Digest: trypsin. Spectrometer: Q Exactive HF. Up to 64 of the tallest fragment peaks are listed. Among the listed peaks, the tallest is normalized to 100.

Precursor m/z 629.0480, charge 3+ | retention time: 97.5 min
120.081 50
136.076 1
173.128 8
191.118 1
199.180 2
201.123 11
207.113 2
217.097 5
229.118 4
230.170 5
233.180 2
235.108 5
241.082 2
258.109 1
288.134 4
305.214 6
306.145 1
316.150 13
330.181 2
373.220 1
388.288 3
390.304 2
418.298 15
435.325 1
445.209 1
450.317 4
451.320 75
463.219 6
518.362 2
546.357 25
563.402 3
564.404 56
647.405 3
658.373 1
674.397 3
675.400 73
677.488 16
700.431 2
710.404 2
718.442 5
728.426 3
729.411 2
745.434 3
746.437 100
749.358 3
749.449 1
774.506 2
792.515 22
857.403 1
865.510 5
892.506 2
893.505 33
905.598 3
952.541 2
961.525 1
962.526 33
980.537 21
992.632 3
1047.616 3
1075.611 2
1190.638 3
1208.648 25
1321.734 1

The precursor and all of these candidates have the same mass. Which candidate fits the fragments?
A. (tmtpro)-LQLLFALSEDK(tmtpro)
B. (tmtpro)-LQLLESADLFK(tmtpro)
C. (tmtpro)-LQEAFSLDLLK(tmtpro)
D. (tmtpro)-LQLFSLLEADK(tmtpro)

Option C. Count of matched b and y ions: 3 for A, 3 for B, 14 for C and 3 for D.

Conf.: very high
Fragment assignments: immonium F (120.081); int. SL-CO (173.128); int. SL (201.123); int. FS-CO (207.113); int. FS-H2O (217.097); int. LD (229.118); int. FS (235.108); int. QE (258.109); int. AFS-H2O (288.134); intact tag (305.214); int. AFS (306.145); int. SLD (316.150); a1 (390.304); b1 (418.298); y1 (451.320); int. FSLD (463.219); a2 (518.362); b2 (546.357); y2 (564.404); a3 (647.405); b3-NH3 (658.373); b3 (675.400); y3 (677.488); a4 (718.442); b4-H2O (728.426); b4-NH3 (729.411); b4 (746.437); y4-H2O (774.506); y4 (792.515); a5 (865.510); b5 (893.505); y5 (905.598); a6 (952.541); b6-H2O (962.526); b6 (980.537); y6 (992.632); b7-H2O (1075.611); b8-H2O (1190.638); b8 (1208.648); b9 (1321.734)